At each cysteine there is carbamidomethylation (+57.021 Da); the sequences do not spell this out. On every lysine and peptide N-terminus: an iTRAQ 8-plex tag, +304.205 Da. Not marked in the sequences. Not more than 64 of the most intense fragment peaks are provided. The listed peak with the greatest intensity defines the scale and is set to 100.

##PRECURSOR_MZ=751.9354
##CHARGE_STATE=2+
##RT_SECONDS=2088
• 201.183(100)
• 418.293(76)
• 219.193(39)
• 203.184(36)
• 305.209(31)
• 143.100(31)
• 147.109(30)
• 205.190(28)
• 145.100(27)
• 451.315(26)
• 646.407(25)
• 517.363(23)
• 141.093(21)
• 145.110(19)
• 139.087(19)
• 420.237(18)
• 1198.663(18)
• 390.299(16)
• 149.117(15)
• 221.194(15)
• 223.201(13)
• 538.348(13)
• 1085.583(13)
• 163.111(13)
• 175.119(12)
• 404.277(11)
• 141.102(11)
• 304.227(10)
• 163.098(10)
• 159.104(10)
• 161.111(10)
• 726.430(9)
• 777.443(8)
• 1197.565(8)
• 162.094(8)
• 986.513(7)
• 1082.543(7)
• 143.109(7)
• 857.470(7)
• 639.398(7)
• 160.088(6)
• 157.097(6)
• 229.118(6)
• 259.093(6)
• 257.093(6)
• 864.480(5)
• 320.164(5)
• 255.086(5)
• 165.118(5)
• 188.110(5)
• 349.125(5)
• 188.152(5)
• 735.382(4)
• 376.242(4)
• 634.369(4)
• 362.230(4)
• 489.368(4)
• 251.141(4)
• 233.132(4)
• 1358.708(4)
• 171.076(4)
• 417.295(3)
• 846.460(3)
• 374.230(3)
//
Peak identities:
mz,ion
451.315,y1 +K
538.348,y2 +S
639.398,y3 +T
726.430,y4 +S
857.470,y5 +M
986.513,y6 +E
1085.583,y7 +V
418.293,b1 +I
517.363,b2 +V
646.407,b3 +E
777.443,b4 +M
864.480,b5 +S
420.237,y5-H2O²⁺
846.460,b5-H2O
390.299,a1
489.368,a2
First choice: IVEMSTSK
Certainty: high
Mods: only the fixed ones
Mass error: -4.8 ppm
Intensity explained: 29%
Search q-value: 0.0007
Neutral mass: 1501.856 Da

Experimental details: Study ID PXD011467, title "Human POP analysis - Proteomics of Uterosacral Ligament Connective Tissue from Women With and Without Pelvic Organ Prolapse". Sampled organism(s): Homo sapiens. The sample: material: uterosacral ligament connective tissue. Proteolysis: trypsin. Recorded on Q Exactive.